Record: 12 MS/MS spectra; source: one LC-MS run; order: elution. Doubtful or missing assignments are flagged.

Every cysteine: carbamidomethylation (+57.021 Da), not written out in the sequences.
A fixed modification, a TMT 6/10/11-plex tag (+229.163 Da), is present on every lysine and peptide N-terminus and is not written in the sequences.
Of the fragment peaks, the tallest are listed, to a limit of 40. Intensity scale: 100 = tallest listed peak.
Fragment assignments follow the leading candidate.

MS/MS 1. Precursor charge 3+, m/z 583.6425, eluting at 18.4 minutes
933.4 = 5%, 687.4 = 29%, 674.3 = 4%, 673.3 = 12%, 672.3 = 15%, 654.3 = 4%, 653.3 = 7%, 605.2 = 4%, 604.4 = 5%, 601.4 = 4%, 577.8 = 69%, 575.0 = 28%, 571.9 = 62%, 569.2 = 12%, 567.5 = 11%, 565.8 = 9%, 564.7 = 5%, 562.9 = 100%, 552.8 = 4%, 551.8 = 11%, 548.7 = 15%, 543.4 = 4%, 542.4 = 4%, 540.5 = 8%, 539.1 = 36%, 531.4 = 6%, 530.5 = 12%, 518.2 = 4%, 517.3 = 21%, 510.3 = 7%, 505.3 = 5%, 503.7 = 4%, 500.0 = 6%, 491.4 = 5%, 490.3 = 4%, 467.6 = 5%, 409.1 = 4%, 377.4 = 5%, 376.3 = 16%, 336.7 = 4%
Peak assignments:
376.3,y1 +K
653.3,y3 +NY
490.3,y5²⁺ +YY
601.4,b3 +DQQ
672.3,b4 +A
548.7,b7²⁺ +PYY
539.1,y2 or y6²⁺
377.4,y1+i
Peptide: DQQAPYYNYK with an M+1 precursor (99%)
Cleavages seen: 5 of 9; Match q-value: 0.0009

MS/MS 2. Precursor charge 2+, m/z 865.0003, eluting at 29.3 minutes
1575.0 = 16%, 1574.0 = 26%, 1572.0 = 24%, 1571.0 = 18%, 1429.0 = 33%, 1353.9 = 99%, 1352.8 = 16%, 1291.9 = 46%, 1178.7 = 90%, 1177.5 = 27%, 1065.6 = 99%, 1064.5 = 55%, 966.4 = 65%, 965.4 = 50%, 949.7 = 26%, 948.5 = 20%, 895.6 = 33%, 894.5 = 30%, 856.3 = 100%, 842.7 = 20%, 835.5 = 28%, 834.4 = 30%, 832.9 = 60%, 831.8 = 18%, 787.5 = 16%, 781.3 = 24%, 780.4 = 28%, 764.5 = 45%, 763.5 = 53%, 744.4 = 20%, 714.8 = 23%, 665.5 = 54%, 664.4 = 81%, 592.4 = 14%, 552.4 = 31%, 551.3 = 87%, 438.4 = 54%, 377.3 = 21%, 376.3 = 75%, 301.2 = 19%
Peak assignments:
376.3,y1 +K
592.4,y3 +TD
780.4,y5 +GM
894.5,y6 +N
965.4,y7 +A
1064.5,y8 +V
1177.5,y9 +I
714.8,y11²⁺ +HL
301.2,b1 +A
438.4,b2 +H
551.3,b3 +L
664.4,b4 +I
763.5,b5 +V
834.4,b6 +A
1352.8,b11
948.5,b7 or y7-NH3
377.3,y1+i
552.4,b3+i
Peptide: AHLIVANGMTDK with an M+1 precursor (85%) / AHLIVAN(deam)GMTDK (15%)
Deamidation and a 13C precursor both add about 1 Da.
Cleavages seen: 9 of 11; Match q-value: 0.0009

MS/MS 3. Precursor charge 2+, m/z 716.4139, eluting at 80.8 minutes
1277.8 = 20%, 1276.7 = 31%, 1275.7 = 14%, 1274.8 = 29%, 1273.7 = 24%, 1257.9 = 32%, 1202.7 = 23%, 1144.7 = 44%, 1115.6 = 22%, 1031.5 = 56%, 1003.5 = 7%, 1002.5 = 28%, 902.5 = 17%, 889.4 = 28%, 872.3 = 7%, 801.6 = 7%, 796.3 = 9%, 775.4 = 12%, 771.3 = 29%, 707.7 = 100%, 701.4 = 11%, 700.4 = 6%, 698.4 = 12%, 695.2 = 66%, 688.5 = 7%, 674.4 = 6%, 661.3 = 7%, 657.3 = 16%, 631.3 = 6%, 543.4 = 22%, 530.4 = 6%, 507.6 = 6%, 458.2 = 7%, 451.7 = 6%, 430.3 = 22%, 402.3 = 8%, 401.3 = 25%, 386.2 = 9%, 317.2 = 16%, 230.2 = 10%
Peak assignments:
401.3,y3 +LIR
530.4,y4 +E
661.3,y5 +M
775.4,y6 +N
889.4,y7 +N
1002.5,y8 +L
1115.6,y9 +L
317.2,b1 +S
430.3,b2 +L
543.4,b3 +L
657.3,b4 +N
771.3,b5 +N
902.5,b6 +M
1031.5,b7 +E
1144.7,b8 +L
1257.9,b9 +I
872.3,y7-NH3
707.7,precursor-H2O²⁺
Peptide: SLLNNMELIR (99%)
Cleavages seen: 9 of 9; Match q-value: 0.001

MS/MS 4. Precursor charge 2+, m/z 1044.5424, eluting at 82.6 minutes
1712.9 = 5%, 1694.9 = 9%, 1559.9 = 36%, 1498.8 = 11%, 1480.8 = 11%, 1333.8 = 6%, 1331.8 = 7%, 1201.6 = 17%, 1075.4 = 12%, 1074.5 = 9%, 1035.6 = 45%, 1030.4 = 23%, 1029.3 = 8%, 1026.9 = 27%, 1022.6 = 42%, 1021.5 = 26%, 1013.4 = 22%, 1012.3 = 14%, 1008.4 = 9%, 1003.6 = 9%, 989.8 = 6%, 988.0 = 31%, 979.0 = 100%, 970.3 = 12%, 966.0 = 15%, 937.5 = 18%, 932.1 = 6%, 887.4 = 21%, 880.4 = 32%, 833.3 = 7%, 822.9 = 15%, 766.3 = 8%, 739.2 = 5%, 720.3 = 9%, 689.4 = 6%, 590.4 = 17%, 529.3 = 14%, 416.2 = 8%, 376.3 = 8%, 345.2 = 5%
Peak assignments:
376.3,y1 +K
720.3,y4 +VNM
1333.8,y9
1559.9,y11 +PE
345.2,b1 +D
416.2,b2 +A
529.3,b3 +L
1712.9,b13
1694.9,b13-H2O
1035.6,precursor-H2O²⁺
Peptide: DALPEYSTFDVNMK (50%) / something else (50%)

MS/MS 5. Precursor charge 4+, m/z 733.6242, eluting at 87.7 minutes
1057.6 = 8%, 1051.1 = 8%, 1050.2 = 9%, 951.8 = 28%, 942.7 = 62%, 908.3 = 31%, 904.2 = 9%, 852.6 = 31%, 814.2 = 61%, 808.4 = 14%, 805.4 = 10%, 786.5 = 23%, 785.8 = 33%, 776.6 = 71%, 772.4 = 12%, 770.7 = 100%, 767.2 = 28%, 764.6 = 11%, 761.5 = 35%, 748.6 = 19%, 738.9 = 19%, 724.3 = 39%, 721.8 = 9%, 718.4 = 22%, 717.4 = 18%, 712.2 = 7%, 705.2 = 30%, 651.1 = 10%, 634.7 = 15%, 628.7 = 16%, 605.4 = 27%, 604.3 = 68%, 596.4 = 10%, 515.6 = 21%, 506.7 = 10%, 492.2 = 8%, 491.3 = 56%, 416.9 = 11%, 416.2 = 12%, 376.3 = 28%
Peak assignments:
376.3,y1 +K
491.3,y2 +D
604.3,y3 +L
515.6,y7²⁺
805.4,b5
785.8,b12²⁺
908.3,b14²⁺ +PF
951.8,b15²⁺ +S
705.2,b17³⁺ +PN
738.9,b18³⁺ +T
776.6,b19³⁺ +L
814.2,b20³⁺ +L
852.6,b21³⁺ +D
942.7,b15-H2O²⁺
717.4,y4 or b11²⁺
492.2,y2+i
605.4,y3+i
Peptide: CLCAAFADHTGHPFSPNTLLDK with an M+1 precursor (90%)
Cleavages seen: 9 of 21; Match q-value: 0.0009

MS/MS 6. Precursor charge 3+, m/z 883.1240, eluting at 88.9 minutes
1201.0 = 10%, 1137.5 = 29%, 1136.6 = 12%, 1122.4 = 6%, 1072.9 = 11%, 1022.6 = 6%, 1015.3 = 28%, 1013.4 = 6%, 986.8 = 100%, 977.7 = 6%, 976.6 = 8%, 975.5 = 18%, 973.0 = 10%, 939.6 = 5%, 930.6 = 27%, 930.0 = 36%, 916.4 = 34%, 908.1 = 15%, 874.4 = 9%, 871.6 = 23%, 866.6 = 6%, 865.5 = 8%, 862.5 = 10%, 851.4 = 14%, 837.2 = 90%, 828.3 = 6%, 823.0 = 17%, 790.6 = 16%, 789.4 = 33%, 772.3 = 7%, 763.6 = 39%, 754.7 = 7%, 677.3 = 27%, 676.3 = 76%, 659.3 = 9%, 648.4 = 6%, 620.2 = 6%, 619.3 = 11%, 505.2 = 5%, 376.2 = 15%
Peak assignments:
376.2,y1 +K
505.2,y2 +E
619.3,y3 +N
676.3,y4 +G
789.4,y5 +L
975.5,y6 +W
1137.5,b9
648.4,b11²⁺ +GT
763.6,b13²⁺ +TE
837.2,b14²⁺ +F
930.0,b15²⁺ +W
986.8,b16²⁺ +L
1015.3,b17²⁺ +G
1136.6,b19²⁺ +NE
659.3,y4-NH3
772.3,y5-NH3
677.3,y4+i
976.6,y6+i
Peptide: EGFGHLSPT(-h2o)GTTEFWLGNEK (30%) / EGFGHLS(-h2o)PTGTTEFWLGNEK (25%) / EGFGHLSPTGT(-h2o)TEFWLGNEK (20%) / EGFGHLSPTGTT(-h2o)EFWLGNEK (5%) / something else (20%)
The doubt is over which residue is modified.

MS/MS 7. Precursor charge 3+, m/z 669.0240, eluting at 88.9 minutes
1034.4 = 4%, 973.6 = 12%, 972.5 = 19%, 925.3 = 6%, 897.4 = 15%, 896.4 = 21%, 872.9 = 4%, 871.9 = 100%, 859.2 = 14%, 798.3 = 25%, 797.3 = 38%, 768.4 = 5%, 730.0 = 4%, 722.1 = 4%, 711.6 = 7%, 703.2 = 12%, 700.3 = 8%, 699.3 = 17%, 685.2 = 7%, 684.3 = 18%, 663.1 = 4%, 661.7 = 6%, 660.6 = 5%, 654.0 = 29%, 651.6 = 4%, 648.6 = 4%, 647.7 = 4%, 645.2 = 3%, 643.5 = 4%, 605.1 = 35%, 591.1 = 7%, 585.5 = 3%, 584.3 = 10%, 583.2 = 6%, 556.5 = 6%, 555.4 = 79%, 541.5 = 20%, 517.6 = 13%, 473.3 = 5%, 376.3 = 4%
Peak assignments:
583.2,y4
684.3,y5 +T
797.3,y6 +I
896.4,y7 +V
517.6,y8²⁺ +H
654.0,y10²⁺ +CL
584.3,b3 +QLL
699.3,b4 +N(deam)
972.5,b6 +CL
555.4,b7²⁺ +H
605.1,b8²⁺ +V
859.2,b5 or b12²⁺
585.5,b3+i
685.2,y5+i
700.3,b4+i
798.3,y6+i
897.4,y7+i
973.6,b6+i
Peptide: QLLN(deam)CLHVITMYNR (85%) / Q(deam)LLNCLHVITMYNR (10%)
The doubt is over which residue is modified.
Cleavages seen: 7 of 13; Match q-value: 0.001

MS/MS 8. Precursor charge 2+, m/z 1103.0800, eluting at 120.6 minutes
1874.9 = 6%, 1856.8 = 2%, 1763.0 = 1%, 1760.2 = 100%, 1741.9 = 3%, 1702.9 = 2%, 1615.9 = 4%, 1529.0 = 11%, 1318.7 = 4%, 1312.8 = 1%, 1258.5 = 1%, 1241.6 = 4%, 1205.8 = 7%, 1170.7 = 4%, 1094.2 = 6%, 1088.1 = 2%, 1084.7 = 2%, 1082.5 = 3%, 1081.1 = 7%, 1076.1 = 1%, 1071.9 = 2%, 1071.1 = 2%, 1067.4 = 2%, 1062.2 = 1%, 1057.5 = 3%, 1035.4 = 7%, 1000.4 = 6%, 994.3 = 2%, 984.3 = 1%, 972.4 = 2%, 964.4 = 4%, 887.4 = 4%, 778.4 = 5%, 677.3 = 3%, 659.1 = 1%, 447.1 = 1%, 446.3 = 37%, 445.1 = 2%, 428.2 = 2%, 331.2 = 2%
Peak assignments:
778.4,y7
964.4,y8 +W
1035.4,y9 +A
1205.8,y11 +VA
1318.7,y12 +L
1529.0,y14 +PL
1615.9,y15 +S
1702.9,y16 +S
1760.2,y17 +G
1874.9,y18 +N(deam)
331.2,b1 +T
446.3,b2 +N(deam)
677.3,b5 +GSS
887.4,b7 +PL
1000.4,b8 +L
1170.7,b10 +VA
1241.6,b11 +A
1741.9,y17-H2O
428.2,b2-H2O
1082.5,b9-NH3
1094.2,precursor-H2O²⁺
447.1,b2+i
Peptide: TN(deam)GSSPLLVAAWGACTLTR (98%)
Cleavages seen: 10 of 18; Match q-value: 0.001

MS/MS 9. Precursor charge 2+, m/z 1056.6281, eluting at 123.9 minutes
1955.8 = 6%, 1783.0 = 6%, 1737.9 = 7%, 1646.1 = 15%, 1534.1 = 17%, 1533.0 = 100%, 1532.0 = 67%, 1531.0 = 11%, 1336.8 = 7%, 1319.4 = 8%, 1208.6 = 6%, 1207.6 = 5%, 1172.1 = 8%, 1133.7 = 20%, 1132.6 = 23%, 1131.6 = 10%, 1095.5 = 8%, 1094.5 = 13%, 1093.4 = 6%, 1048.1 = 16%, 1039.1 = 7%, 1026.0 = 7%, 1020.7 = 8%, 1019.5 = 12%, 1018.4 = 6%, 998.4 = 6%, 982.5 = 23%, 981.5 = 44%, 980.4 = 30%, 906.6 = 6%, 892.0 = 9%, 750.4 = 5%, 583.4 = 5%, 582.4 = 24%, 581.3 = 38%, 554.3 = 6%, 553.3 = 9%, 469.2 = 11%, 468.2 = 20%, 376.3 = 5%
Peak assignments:
376.3,y1 +K
980.4,y6
1093.4,y7 +L
1531.0,y11
468.2,b2 +TH
581.3,b3 +L
1018.4,b7
1131.6,b8 +L
1532.0,b12-H2O
553.3,a3
Peptide: THLPVQLLPSSFWK with an M+1 precursor (55%) / something else (45%)

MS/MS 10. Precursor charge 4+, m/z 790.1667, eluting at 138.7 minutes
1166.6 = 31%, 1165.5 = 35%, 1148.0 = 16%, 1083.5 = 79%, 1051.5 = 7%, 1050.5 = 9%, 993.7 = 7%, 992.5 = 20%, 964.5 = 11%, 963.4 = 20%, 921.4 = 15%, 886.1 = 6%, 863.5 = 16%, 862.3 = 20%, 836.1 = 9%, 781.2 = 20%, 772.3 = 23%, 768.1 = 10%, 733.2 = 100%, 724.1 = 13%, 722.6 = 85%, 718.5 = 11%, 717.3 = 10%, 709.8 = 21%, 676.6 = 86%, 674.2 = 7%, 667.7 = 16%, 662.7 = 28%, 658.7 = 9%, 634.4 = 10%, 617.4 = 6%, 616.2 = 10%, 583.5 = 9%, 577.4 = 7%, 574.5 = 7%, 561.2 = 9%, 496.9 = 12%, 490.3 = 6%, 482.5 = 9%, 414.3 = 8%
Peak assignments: none made
Peptide: unknown

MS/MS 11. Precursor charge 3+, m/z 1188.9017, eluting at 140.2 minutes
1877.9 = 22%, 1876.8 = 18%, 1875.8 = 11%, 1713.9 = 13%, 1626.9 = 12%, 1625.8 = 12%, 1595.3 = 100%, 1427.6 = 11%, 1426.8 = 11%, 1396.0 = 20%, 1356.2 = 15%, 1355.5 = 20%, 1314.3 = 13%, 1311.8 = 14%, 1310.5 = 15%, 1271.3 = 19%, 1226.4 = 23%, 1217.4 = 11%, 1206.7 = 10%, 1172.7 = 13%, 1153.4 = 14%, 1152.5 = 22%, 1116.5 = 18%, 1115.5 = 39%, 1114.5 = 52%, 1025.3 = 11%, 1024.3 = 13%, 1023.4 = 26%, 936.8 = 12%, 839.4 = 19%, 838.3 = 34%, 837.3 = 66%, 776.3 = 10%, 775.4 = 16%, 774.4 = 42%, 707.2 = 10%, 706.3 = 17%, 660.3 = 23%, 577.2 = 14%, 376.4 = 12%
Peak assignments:
376.4,y1 +K
577.2,y3 +NS
706.3,y4 +E
837.3,y5 +M
1023.4,y7 +SV
1152.5,y8 +E
660.3,b4
774.4,b5 +N
1114.5,b8 +PNE
1310.5,b10 +PV
1625.8,b13 +SDL
1875.8,b15 +SY
1314.3,b21²⁺
707.2,y4+i
775.4,b5+i
838.3,y5+i
1024.3,y7+i
1115.5,b8+i
1153.4,y8+i
1626.9,b13+i
Peptide: GMLENPNEPVSDLSYFDCIESVMENSK with an M+2 precursor (95%)
Cleavages seen: 13 of 26; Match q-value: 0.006

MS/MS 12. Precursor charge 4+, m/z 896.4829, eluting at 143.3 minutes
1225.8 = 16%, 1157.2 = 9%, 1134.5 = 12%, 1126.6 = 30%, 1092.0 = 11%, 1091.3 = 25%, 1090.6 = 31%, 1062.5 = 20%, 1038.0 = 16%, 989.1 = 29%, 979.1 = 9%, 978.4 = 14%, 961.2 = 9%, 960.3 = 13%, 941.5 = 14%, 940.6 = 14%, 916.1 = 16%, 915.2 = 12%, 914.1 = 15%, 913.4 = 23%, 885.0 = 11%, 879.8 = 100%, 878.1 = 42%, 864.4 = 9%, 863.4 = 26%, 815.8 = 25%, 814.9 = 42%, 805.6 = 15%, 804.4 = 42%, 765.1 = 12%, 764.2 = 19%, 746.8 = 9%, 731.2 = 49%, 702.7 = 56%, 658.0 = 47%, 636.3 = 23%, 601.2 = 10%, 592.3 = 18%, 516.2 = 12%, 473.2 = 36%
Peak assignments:
473.2,y2 +PK
636.3,y3 +Y
764.2,y4 +Q
863.4,y5 +V
1134.5,y8 +N(deam)GV
814.9,y13²⁺
1062.5,y17²⁺
1090.6,y18²⁺ +G
960.3,b7
804.4,b14²⁺
878.1,b15²⁺ +F
913.4,b16²⁺ +A
978.4,b17²⁺ +E
864.4,y5+i
961.2,b7+i
Peptide: DTLNTSVATSIAGFFAEPIQGVN(deam)GVVQYPK (80%) / something else (20%)

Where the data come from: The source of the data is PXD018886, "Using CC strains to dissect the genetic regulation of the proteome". Taxon: Mus musculus. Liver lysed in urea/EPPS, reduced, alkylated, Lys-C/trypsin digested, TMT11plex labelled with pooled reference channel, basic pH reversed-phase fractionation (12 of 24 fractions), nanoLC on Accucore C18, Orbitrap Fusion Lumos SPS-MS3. Sample details: material: liver; strain: Collaborative Cross inbred strains (mixed); mixed: 10 Collaborative Cross mice of both sexes plus pooled reference channel. Cleaved with trypsin. Which instrument and fragmentation? Orbitrap Fusion Lumos and CID. MS2 resolution: low (0.5 m/z tolerance).